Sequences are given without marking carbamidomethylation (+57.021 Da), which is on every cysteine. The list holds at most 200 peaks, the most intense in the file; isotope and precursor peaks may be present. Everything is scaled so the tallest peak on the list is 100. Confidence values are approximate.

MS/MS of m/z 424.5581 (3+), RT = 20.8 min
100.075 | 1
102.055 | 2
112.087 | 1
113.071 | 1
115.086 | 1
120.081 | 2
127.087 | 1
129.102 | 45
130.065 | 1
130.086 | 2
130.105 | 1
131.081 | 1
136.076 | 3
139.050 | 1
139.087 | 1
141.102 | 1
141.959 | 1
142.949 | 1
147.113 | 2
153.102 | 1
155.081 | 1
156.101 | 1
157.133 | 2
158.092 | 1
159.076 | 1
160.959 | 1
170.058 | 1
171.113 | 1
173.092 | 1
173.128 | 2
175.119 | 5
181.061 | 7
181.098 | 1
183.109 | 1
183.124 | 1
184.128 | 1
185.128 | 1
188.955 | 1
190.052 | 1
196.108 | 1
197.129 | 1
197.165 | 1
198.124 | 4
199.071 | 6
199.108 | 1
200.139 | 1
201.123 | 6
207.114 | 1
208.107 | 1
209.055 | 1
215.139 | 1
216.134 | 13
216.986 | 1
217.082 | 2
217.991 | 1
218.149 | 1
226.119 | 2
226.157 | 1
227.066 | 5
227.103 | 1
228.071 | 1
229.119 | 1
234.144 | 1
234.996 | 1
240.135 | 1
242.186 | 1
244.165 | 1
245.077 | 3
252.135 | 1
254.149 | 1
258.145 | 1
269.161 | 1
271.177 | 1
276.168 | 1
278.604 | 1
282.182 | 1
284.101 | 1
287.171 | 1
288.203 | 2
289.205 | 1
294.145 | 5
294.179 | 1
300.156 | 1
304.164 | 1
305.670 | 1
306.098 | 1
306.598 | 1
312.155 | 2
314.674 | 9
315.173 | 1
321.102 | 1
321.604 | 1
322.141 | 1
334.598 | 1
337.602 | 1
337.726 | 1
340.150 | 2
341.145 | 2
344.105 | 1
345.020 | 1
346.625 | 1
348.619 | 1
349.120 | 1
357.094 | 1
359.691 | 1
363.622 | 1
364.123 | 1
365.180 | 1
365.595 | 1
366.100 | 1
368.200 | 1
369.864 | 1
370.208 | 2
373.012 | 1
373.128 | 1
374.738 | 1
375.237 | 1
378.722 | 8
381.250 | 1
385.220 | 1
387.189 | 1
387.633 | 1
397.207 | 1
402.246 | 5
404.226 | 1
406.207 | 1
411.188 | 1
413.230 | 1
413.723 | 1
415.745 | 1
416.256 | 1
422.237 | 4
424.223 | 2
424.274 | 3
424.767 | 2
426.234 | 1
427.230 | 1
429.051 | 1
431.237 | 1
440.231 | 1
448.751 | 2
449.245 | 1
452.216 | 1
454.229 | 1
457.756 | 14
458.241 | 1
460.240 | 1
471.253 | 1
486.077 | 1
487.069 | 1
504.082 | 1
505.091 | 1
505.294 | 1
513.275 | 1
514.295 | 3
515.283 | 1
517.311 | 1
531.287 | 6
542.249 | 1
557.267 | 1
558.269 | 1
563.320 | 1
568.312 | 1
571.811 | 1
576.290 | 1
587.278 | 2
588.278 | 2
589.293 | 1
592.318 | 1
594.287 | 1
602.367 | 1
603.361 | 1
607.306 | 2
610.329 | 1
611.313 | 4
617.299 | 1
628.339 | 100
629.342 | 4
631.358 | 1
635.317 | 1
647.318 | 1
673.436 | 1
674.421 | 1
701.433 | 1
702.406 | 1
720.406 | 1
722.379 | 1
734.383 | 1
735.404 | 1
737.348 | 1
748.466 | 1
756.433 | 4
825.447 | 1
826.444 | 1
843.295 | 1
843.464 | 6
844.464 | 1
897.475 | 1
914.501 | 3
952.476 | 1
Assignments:
175.12 → y1
288.20 → y2
402.25 → y3
531.29 → y4
628.34 → y5
314.67 → y5^2
756.43 → y6
378.72 → y6^2
843.46 → y7
422.24 → y7^2
914.50 → y8
457.76 → y8^2
514.30 → y9^2
571.81 → y10^2
245.08 → b2
158.09 → y1-NH3
271.18 → y2-NH3
385.22 → y3-NH3
513.28 → y4-H2O
610.33 → y5-H2O
611.31 → y5-NH3
305.67 → y5-H2O^2
370.21 → y6-NH3^2
826.44 → y7-NH3
413.23 → y7-H2O^2
413.72 → y7-NH3^2
897.48 → y8-NH3
448.75 → y8-H2O^2
449.25 → y8-NH3^2
505.29 → y9-H2O^2
227.07 → b2-H2O
340.15 → b3-H2O
411.19 → b4-H2O
102.06 → a1
217.08 → a2
131.08 → internal-AS-CO
157.13 → internal-LA-CO
159.08 → internal-AS
185.13 → internal-LA
198.12 → internal-SK-H2O
199.11 → internal-PE-CO
201.12 → internal-DL-CO
216.13 → internal-SK
226.16 → internal-KP
227.10 → internal-PE
229.12 → internal-DL
269.16 → internal-ASK-H2O
287.17 → internal-ASK
300.16 → internal-DLA
341.15 → internal-PEN
387.19 → internal-DLAS
454.23 → internal-PENI
112.09 → imm(R-NH3)
228.07 → b2-H2O M+1
289.21 → y2 M+1
315.17 → y5^2 M+1
629.34 → y5 M+1
844.46 → y7 M+1
Top hit: EDLASKPENIR
ID confidence: secure, 99%
Other possibilities: n/a
Mods: none; Chemical formula: C53H90N16O20; Error: +0.6 ppm; Matched intensity: 62%; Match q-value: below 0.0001; Protein: Elongation factor Ts, mitochondrial (EFTS, A0A9D4YQ80); Protein positions: 967-977; Organism: Pisum sativum

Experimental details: Sample species: Lathyrus oleraceus. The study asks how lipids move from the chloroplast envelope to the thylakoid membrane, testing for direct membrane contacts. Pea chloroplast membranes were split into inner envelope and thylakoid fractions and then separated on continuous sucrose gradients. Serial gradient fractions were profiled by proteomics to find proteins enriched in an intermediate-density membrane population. The sample: material: chloroplast membrane fraction; extract: sucrose gradient membrane fraction, in-gel tryptic digest. Protease: trypsin. For these measurements the instrument was Orbitrap Eclipse.